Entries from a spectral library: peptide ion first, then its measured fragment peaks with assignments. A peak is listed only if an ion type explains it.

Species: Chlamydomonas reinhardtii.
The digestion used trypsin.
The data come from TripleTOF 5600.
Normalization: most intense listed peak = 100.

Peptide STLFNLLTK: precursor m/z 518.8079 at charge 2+
120.0789[20] "F immonium",
189.0852[20] "b2",
230.1499[10] "y2-H2O",
248.1636[20] "y2",
284.1550[50] "b3-H2O",
361.2441[10] "y3",
588.3788[20] "y5",
735.4437[100] "y6",
848.5223[80] "y7"
Confidence in the match: confident, 99%